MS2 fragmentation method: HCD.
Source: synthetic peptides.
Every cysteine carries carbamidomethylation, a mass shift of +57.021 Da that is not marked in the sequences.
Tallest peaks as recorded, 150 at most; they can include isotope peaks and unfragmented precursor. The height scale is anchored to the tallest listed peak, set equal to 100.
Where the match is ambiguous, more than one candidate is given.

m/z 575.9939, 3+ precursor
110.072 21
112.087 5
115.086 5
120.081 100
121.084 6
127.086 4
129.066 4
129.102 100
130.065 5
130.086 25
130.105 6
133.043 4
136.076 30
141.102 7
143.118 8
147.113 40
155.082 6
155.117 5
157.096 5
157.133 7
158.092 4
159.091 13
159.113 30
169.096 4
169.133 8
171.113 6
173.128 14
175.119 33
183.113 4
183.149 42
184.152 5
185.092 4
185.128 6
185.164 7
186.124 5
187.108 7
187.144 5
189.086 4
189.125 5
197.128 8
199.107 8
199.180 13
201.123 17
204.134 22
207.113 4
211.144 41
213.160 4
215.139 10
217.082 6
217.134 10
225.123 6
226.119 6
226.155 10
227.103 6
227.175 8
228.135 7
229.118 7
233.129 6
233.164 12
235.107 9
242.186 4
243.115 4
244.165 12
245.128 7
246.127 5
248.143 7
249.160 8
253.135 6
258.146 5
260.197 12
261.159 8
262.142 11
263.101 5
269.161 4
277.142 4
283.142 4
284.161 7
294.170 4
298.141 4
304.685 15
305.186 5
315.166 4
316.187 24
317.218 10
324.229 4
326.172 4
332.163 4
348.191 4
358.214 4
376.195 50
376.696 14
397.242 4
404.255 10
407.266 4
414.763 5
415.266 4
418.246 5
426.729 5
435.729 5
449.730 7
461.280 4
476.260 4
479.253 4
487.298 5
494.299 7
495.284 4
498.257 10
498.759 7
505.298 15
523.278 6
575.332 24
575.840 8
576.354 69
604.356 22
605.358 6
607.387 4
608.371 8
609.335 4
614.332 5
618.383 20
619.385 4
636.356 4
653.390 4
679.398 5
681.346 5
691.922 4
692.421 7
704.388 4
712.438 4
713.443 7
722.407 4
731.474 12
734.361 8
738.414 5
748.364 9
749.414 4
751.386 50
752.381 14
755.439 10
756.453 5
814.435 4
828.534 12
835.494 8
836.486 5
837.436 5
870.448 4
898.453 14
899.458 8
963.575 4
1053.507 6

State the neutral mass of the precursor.
Result 1724.960 Da; calc: (m/z − 1.00728) × 3.

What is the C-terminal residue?
Lysine, K.

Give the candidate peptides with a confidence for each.
1. HRQTIDFPLLTSLGK - 0.99

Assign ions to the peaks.
| m/z | ion |
|---|---|
| 110.07 | immonium H |
| 112.09 | immonium R-17 |
| 120.08 | immonium F |
| 121.08 | immonium F+i |
| 129.10 | y(1)-18 |
| 130.09 | y(1)-17 |
| 130.11 | y(1)-18+i |
| 147.11 | y(1) |
| 159.11 | y(3)^2 |
| 186.12 | y(2)-18 |
| 187.11 | y(2)-17 |
| 204.13 | y(2) |
| 253.14 | b(4)-18^2 |
| 258.15 | SLG internal |
| 262.14 | b(4)^2 |
| 277.14 | b(2)-17 |
| 294.17 | b(2) |
| 317.22 | y(3) |
| 324.23 | PLL internal |
| 358.21 | FPL internal |
| 376.20 | b(6)^2 |
| 376.70 | b(6)^2+i |
| 404.26 | y(4) |
| 414.76 | y(8)^2 |
| 415.27 | y(8)^2+i |
| 449.73 | b(7)^2 |
| 498.26 | b(8)^2 |
| 498.76 | b(8)^2+i |
| 505.30 | y(5) |
| 523.28 | b(4) |
| 618.38 | y(6) |
| 619.39 | y(6)+i |
| 636.36 | b(5) |
| 731.47 | y(7) |
| 734.36 | b(6)-17 |
| 751.39 | b(6) |
| 898.45 | b(7) |
| 899.46 | b(7)+i |

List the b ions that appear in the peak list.
b2, b4, b5, b6, b7 and b8.

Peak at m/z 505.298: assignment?
At m/z 505.298: y(5), corresponding to the last 5 residues (TSLGK), charge 1+.